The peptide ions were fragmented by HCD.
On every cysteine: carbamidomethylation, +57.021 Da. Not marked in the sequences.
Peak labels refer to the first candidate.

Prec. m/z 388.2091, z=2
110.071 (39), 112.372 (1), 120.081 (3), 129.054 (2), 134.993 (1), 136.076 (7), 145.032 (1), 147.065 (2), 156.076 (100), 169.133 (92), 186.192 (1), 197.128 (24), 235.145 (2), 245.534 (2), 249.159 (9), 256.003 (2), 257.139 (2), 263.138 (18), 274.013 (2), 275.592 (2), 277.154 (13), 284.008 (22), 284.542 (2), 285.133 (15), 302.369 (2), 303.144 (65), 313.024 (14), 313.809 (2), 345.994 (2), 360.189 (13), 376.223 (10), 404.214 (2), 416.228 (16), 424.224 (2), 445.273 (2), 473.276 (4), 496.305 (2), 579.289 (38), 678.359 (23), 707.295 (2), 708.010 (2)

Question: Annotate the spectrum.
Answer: y1 (156.08); y2 (303.14); y3 (416.23); y4 (579.29); y5 (678.36); b2 (197.13); b3 (360.19); b4 (473.28); y2-H2O (285.13); a2 (169.13); internal-VY-CO (235.15); internal-YL-CO (249.16); internal-VY (263.14); internal-YL (277.15); internal-VYL (376.22); internal-YLF (424.22); imm. H (110.07); imm. F (120.08); imm. Y (136.08)

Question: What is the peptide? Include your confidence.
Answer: {"PVYLFH": "98%"}

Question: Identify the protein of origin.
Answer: 7SK snRNA methylphosphate capping enzyme (MEPCE, Q7L2J0), residues 677 to 682.

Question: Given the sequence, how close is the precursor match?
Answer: Taking 388.2105 as the calculated m/z, the error equals -3.6 ppm.

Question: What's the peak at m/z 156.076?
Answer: That's y1 at m/z 156.076, in other words the last residue (H), charge 1+.